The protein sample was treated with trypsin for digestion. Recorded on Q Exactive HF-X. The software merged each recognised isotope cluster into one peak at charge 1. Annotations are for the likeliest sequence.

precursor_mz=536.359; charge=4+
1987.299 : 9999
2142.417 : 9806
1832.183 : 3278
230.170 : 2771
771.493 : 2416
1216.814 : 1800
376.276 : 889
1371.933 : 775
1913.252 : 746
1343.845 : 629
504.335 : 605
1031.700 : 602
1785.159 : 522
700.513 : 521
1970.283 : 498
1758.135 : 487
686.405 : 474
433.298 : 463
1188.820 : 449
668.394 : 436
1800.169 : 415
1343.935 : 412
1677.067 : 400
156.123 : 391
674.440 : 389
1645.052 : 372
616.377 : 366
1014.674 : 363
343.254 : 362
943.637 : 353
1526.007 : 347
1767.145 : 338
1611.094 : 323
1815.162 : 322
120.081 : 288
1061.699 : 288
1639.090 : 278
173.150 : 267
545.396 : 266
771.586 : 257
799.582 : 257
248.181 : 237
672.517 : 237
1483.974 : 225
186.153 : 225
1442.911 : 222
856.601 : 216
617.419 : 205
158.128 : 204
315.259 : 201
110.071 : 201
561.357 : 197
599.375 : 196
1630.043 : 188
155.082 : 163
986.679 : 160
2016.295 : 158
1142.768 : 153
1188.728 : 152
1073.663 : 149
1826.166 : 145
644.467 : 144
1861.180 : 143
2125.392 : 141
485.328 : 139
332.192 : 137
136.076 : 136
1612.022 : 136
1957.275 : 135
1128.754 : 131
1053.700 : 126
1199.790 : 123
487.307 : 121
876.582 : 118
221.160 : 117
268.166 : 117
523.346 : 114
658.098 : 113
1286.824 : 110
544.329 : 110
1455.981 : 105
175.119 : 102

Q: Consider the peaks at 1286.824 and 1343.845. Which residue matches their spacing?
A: The gap amounts to 57.021; the matching residue is glycine (G) at residue mass 57.021.

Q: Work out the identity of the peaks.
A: 376.28 is y1 | 504.34 is y2 | 617.42 is y3 | 674.44 is y4 | 771.49 is y5 | 1128.75 is y6 | 1199.79 is y7 | 1286.82 is y8 | 1343.85 is y9 | 1442.91 is y10 | 1800.17 is y11 | 343.25 is b1 | 700.51 is b2 | 799.58 is b3 | 856.60 is b4 | 943.64 is b5 | 1014.67 is b6 | 1371.93 is b7 | 1526.01 is b9 | 1639.09 is b10 | 1767.15 is b11 | 487.31 is y2-NH3 | 315.26 is a1 | 672.52 is a2 | 771.59 is a3 | 986.68 is a6 | 1343.94 is a7 | 1611.09 is a10 | 2142.42 is precursor | 268.17 is int(PGL) | 230.17 is intact tag

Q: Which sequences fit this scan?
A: {"[TMT6plex]-LK[TMT6plex]VGSAK[TMT6plex]PGLQK[TMT6plex]": 0.99}

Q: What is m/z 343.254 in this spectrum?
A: mz=343.254; ion=b1; description=the first residue (L), charge 1+

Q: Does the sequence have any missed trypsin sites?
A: Missed after K2; count 1.

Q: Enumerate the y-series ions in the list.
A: y1, y2, y3, y4, y5, y6, y7, y8, y9, y10 and y11.

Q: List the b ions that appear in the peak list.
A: b1, b2, b3, b4, b5, b6, b7, b9, b10 and b11.